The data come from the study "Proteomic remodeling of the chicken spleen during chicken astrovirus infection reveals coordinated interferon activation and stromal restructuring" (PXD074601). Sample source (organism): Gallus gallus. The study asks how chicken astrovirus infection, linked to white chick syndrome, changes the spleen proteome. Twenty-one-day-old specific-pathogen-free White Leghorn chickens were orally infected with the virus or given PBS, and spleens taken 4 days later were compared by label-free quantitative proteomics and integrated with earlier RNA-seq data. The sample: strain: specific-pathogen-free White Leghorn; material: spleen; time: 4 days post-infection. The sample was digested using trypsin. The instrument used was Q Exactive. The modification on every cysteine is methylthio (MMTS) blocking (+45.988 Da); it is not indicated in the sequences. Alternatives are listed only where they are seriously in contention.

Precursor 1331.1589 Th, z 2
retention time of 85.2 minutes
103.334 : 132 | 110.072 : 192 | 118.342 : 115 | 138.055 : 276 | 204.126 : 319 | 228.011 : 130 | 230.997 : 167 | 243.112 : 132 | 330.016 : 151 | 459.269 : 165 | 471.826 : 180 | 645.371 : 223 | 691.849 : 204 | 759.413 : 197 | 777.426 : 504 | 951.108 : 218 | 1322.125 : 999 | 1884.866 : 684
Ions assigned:
110.072 immonium H
645.371 y5
759.413 b7-18
777.426 b7
1884.866 y17
Top hit: EIGNLLHPSVPISNDEDADNKVER [about even, 60%]; alternatively anything else [about even, 40%]
Observed mass: 2660.303 Da